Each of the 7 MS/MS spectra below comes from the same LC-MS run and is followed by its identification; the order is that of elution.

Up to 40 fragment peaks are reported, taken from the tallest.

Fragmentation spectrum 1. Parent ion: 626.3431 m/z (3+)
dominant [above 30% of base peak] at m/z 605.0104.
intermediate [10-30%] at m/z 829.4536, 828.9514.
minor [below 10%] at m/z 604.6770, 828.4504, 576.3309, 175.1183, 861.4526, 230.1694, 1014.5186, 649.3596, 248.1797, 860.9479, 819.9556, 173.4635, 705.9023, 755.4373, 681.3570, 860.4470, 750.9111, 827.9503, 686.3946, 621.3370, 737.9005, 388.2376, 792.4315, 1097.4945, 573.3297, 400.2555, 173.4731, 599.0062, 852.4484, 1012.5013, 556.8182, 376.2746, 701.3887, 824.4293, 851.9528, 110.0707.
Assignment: [TMT6plex]-M[Oxidation]EK[TMT6plex]PSENAIVER, 90%
Protein: Putative ARF guanine-nucleotide exchange factor (CTHT_0033970, G0S629)
Peak assignments:
175.1183 y1
230.1694 tag ion
605.0104 precursor-CH4SO+++
681.3570 b8++
686.3946 y10++
701.3887 y6
737.9005 b9++
750.9111 y11++
851.9528 b11++
852.4484 b11++ M+1
1014.5186 y9

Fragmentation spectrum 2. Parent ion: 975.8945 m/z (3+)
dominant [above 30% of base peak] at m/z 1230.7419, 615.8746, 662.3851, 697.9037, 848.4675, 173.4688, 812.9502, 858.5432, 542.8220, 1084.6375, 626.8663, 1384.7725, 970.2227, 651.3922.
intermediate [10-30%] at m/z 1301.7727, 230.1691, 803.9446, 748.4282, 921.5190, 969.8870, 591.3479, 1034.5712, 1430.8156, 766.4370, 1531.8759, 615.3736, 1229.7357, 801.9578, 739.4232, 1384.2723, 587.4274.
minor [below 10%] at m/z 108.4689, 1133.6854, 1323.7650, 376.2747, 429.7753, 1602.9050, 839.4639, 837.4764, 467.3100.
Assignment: [TMT6plex]-K[TMT6plex]AAEPEPAAATEAPAEEAK[TMT6plex]K[TMT6plex], 99%
Protein: Meiotic expression up-regulated protein 6 PH domain-containing protein (CTHT_0073550, G0SHV9)
Peak assignments:
230.1691 tag ion
376.2747 y1
429.7753 b4++
467.3100 y4++
542.8220 b6++
587.4274 b1
591.3479 b7++
615.8746 y7++
626.8663 b8++
651.3922 y8++
662.3851 b9++
697.9037 b10++
739.4232 b11-H2O++
748.4282 b11++
766.4370 y10++
801.9578 y11++
803.9446 b12-H2O++
812.9502 b12++
837.4764 y12++
839.4639 b13-H2O++
848.4675 b13++
858.5432 b4
921.5190 y14++
969.8870 precursor-H2O+++
970.2227 precursor-NH3+++
1034.5712 y16++
1084.6375 b6
1133.6854 y6
1230.7419 y7
1301.7727 y8
1323.7650 b9
1430.8156 y9
1531.8759 y10
1602.9050 y11

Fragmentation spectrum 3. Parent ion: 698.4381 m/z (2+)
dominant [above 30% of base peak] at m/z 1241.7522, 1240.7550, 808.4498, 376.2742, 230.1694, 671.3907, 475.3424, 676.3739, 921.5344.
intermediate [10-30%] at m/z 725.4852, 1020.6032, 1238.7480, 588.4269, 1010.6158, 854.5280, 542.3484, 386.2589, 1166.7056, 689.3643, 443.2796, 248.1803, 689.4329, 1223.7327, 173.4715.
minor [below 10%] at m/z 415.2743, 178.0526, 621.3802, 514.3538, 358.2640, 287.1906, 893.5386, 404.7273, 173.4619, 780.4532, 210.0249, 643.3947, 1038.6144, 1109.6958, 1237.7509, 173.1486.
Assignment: [TMT6plex]-GVGVEHIVK[TMT6plex], 99%
Protein: Urease accessory protein ureG-like protein (CTHT_0002190, G0RZ97)
Peak assignments:
230.1694 tag ion
287.1906 b1
358.2640 a2
376.2742 y1
386.2589 b2
404.7273 b6++
443.2796 b3
475.3424 y2
514.3538 a4
542.3484 b4
588.4269 y3
643.3947 a5
671.3907 b5
689.4329 precursor-H2O++
725.4852 y4
780.4532 a6
808.4498 b6
854.5280 y5
893.5386 a7
921.5344 b7
1010.6158 y7
1020.6032 b8

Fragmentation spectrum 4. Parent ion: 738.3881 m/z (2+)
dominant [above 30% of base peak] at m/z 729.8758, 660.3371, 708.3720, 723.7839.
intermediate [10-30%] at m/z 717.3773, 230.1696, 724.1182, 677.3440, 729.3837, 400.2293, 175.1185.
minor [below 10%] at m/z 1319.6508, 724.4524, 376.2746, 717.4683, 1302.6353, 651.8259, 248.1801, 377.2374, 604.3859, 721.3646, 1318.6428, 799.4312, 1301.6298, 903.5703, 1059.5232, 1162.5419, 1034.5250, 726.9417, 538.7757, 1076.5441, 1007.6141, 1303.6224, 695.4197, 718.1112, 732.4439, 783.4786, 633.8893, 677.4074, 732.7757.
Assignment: [TMT6plex]-FNGEWGRPQR, 90%
Protein: Glucoamylase (CTHT_0002240, G0RZA2)
Peak assignments:
175.1185 y1
230.1696 tag ion
377.2374 b1
400.2293 y3
538.7757 b7++
677.3440 b4
729.3837 precursor-H2O++
729.8758 precursor-NH3++
799.4312 y6
1059.5232 b7-NH3
1076.5441 b7

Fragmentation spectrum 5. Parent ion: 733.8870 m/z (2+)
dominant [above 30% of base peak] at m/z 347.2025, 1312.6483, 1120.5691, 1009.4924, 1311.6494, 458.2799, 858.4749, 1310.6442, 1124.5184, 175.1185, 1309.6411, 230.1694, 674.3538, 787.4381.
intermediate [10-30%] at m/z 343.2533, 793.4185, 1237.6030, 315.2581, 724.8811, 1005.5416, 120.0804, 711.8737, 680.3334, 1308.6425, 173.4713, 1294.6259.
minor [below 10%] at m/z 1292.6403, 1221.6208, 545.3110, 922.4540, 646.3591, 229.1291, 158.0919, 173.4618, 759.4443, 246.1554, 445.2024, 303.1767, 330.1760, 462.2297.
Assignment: [TMT6plex]-IDSELAFDTAR, 99%
Protein: 2-methylcitrate dehydratase-like protein (CTHT_0013170, G0S1D1)
Peak assignments:
120.0804 imm. F
158.0919 y1-NH3
175.1185 y1
229.1291 y2-NH3
230.1694 tag ion
246.1554 y2
315.2581 a1
330.1760 y3-NH3
343.2533 b1
347.2025 y3
445.2024 y4-NH3
458.2799 b2
462.2297 y4
545.3110 b3
646.3591 a4
674.3538 b4
680.3334 y6
724.8811 precursor-H2O++
759.4443 a5
787.4381 b5
793.4185 y7
858.4749 b6
922.4540 y8
1005.5416 b7
1009.4924 y9
1120.5691 b8
1124.5184 y10
1221.6208 b9

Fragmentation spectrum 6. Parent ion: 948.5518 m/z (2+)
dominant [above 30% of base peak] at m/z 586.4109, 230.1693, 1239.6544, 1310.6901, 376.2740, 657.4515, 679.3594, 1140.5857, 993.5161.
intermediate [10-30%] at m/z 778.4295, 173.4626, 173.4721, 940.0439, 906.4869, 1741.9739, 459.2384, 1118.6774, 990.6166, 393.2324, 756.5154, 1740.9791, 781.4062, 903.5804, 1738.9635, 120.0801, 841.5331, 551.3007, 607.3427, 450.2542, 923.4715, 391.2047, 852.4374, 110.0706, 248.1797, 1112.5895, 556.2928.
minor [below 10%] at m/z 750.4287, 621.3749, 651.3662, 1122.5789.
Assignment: [TMT6plex]-YGTQVQSFVAPLK[TMT6plex], 99%
Protein: glutaminase (CTHT_0037180, G0S7W0)
Peak assignments:
120.0801 imm. F
230.1693 tag ion
376.2740 y1
393.2324 b1
450.2542 b2
551.3007 b3
586.4109 y3
651.3662 a4
657.4515 y4
679.3594 b4
750.4287 a5
756.5154 y5
778.4295 b5
903.5804 y6
906.4869 b6
940.0439 precursor-NH3++
990.6166 y7
993.5161 b7
1112.5895 a8
1118.6774 y8
1122.5789 b8-H2O
1140.5857 b8
1239.6544 b9
1310.6901 b10

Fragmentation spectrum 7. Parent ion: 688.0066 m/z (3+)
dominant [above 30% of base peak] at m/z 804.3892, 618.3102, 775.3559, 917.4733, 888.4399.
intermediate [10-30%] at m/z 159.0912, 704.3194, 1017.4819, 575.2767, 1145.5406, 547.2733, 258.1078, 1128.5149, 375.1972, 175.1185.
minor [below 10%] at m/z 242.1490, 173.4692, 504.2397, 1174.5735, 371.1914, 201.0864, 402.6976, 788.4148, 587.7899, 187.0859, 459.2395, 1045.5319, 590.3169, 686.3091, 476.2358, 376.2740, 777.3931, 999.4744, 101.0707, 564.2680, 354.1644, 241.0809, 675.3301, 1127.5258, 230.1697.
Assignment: [TMT6plex]-DMAAWIQELAEAEAER, 99%
Protein: UDENN FLCN/SMCR8-type domain-containing protein (CTHT_0016230, G0S274)
Peak assignments:
101.0707 imm. Q
159.0912 imm. W
175.1185 y1
201.0864 int(AE)
230.1697 tag ion
242.1490 int(IQ)
258.1078 int(QE)
371.1914 int(IQE)
375.1972 y3
476.2358 b2
504.2397 y4
547.2733 b3
564.2680 y10-H2O++
575.2767 y5
590.3169 a4
618.3102 b4
686.3091 y6-H2O
704.3194 y6
775.3559 y7
804.3892 b5
888.4399 y8
917.4733 b6
999.4744 y9-H2O
1017.4819 y9
1045.5319 b7
1127.5258 y10-H2O
1128.5149 y10-NH3
1145.5406 y10
1174.5735 b8

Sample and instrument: Organism(s): Thermochaetoides thermophila. Conditions of this sample: strain: CGMCC 3.17990; material: mycelium; medium: CCM medium; time: 3 days growth; temperature: 30, 50 and 55 °C mixed in one TMT set; fraction: 8. The digest was prepared with trypsin. Spectra were recorded on Q Exactive Plus using HCD fragmentation.